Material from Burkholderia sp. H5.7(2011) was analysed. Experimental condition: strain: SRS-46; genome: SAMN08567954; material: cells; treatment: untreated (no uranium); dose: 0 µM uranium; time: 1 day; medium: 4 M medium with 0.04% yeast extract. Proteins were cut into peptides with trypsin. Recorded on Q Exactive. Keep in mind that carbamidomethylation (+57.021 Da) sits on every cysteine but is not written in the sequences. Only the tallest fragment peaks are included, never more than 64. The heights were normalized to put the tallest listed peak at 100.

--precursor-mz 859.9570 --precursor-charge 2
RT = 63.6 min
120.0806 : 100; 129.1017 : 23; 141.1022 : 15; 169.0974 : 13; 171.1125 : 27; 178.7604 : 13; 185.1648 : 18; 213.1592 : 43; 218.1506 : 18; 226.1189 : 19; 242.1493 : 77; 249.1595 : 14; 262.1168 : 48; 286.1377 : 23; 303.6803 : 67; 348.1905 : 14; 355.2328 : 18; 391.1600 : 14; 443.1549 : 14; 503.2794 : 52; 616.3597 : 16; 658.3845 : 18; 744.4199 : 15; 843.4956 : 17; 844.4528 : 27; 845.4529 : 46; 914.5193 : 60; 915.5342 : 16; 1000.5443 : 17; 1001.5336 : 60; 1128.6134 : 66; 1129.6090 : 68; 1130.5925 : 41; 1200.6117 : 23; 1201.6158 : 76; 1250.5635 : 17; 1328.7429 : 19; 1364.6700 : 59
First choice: FNESIDVAVQLGIDAK
ID confidence: 0.99
Next best: none in contention
Mods: none | Elemental formula: C76H123N19O26 | Monoisotopic mass: 1717.8887 Da | Error: +6.3 ppm | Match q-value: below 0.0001 | Measured neutral mass: 1717.899 Da
Peak assignments:
  120.0806 imm. F
  1129.6090 y11 M+1
  1128.6134 y11
  914.5193 y9
  503.2794 y5
  262.1168 b2
  286.1377 int DVA
  129.1017 y1-H2O
  1328.7429 y13
  218.1506 y2
  843.4956 y8
  616.3597 y6
  744.4199 y7
  391.1600 b3
Probably co-isolated: AVALYAEGVADAILEGR (2+, m/z 859.46): b2 171.1125, b3 242.1493, b4 355.2328, y6 658.3845, y8 844.4528, y12 1200.6117